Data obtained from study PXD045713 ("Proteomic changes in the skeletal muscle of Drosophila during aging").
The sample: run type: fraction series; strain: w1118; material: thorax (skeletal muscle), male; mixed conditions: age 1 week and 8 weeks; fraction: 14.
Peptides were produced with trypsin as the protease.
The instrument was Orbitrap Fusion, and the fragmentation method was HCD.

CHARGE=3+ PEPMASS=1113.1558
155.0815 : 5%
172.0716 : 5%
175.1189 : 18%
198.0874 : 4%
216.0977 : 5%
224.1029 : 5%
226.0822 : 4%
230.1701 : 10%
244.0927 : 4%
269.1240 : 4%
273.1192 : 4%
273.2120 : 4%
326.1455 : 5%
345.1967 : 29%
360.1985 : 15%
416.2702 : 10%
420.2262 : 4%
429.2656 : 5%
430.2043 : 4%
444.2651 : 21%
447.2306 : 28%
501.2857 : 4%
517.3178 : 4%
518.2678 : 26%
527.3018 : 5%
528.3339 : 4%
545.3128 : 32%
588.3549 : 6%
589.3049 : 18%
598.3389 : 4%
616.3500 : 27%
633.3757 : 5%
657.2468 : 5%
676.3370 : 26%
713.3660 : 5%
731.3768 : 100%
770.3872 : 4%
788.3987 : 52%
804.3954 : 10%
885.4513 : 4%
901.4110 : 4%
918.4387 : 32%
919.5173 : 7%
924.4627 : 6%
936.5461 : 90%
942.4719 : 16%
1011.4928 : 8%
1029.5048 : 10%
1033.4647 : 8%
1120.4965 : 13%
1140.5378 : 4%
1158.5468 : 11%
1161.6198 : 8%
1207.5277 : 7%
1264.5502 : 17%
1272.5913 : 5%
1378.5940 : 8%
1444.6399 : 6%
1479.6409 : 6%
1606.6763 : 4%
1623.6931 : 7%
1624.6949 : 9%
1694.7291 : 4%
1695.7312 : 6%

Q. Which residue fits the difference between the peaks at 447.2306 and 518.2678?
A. The interval measures 71.0372 and matches alanine (A), residue mass 71.0371.

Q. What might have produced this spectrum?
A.
  (+229.16)-DVTADGPGSENGDAGAAGSTNGSSDNQSAASGQR (firm, 99%)

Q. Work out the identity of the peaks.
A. 731.3768 [b5], 788.3987 [b6], 545.3128 [b3], 918.4387 [y9], 345.1967 [b1], 447.2306 [y4], 616.3500 [b4], 518.2678 [y5], 676.3370 [y7], 444.2651 [b2], 589.3049 [y6], 175.1189 [y1], 1264.5502 [y13], 942.4719 [b8], 360.1985 [y3], 1120.4965 [y11], 1158.5468 [b10], 1029.5048 [b9], 230.1701 [cleaved tag], 416.2702 [a2], 804.3954 [y8], 1624.6949 [y17 13C], 1378.5940 [y14], 1011.4928 [b9-18], 1033.4647 [y10], 1207.5277 [y12], 1623.6931 [y17], 588.3549 [a4], 924.4627 [b8-18], 1444.6399 [b13], 1695.7312 [y18 13C], 1479.6409 [y15], 155.0815 [internal GP], 527.3018 [b3-18], 1272.5913 [b11], 172.0716 [internal NG], 713.3660 [b5-18], 216.0977 [internal TN], 226.0822 [internal EN-18], 901.4110 [y9-17], 598.3389 [b4-18], 244.0927 [internal EN], 770.3872 [b6-18], 198.0874 [internal TN-18], 1694.7291 [y18], 430.2043 [y4-17], 1140.5378 [b10-18], 1606.6763 [y17-17], 885.4513 [b7], 517.3178 [a3], 273.1192 [internal TNG]

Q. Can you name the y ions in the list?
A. y1, y3, y4, y5, y6, y7, y8, y9, y10, y11, y12, y13, y14, y15, y17 and y18.

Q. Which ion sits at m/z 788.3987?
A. The peak at m/z 788.3987 is the ion b6, which here means the first 6 residues (DVTADG), charge 1+.

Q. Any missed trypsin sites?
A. It has none.

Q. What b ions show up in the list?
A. b1, b2, b3, b4, b5, b6, b7, b8, b9, b10, b11 and b13.